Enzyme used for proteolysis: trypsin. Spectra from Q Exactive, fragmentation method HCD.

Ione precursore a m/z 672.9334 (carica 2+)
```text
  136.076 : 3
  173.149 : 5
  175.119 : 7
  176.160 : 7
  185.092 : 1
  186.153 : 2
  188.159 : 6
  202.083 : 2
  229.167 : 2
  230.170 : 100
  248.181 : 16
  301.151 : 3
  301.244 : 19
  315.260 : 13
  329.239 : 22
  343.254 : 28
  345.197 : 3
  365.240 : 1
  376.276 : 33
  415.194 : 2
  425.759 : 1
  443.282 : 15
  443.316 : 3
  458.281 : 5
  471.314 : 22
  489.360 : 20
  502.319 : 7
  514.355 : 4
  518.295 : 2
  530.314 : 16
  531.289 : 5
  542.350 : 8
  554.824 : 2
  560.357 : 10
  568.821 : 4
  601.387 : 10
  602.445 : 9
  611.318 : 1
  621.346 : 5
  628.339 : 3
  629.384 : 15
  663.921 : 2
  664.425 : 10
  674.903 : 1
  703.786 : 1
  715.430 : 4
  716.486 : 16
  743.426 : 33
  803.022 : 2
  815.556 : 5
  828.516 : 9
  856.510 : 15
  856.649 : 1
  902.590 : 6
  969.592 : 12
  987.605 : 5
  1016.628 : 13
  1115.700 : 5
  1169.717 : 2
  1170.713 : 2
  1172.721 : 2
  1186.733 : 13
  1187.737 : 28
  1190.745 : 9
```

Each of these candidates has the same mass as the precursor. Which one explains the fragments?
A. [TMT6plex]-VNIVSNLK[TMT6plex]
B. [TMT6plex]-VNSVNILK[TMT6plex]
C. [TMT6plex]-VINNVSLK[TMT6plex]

The answer is B, [TMT6plex]-VNSVNILK[TMT6plex]. The b and y ions that match come to 8 for A, 14 for B and 6 for C.

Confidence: near certain
Identified fragments:
230.170 intact tag
376.276 y1
743.426 b5
329.239 b1
489.360 y2
301.244 a1
530.314 b3
716.486 y4
443.282 b2
856.510 b6
629.384 b4
1016.628 y7
969.592 b7
601.387 a4
664.425 parent-NH3++
602.445 y3
828.516 a6
502.319 a3
902.590 y6
815.556 y5
715.430 a5
301.151 internal NSV
415.194 internal NSVN
202.083 internal NS